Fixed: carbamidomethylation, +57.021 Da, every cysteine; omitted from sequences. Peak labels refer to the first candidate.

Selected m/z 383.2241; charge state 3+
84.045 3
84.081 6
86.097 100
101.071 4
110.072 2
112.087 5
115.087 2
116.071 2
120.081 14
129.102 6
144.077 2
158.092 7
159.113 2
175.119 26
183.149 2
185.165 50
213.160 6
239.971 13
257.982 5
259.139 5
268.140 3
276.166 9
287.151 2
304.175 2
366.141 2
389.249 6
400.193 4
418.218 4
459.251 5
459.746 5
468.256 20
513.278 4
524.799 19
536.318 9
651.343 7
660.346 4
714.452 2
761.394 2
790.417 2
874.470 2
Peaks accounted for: {"y1+ +R": 175.12, "y2+ +T": 276.17, "y3+ +L": 389.25, "y4+ +F": 536.32, "y5+ +D": 651.34, "y7++ +QR": 468.26, "y8++ +I": 524.80, "b2+ +VI": 213.16, "y1-NH3+": 158.09, "y2-NH3+": 259.14, "y6-NH3+": 790.42, "y7-H2O++": 459.25, "y7-NH3++": 459.75, "a2+": 185.17, "int QRD": 400.19, "int IQRD": 513.28, "immonium Q-NH3": 84.05, "immonium L/I": 86.10, "immonium Q": 101.07, "immonium R-NH3": 112.09, "immonium F": 120.08}
Top hit: VIQRDFLTR
Match probability: 99%
Competing matches: none
Mods: none
Calculated mass: 1146.6509 Da
Precursor mass error: -0.4 ppm
Explained intensity: 83%
Bond coverage: 7 of 8
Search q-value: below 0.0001
Residues the ladder does not order: Q3-R4

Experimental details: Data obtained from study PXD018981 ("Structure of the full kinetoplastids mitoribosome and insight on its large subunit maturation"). The study covers Leishmania tarentolae and Trypanosoma cruzi cruzi. Proteolysis was carried out with trypsin. Instrument used: Q Exactive.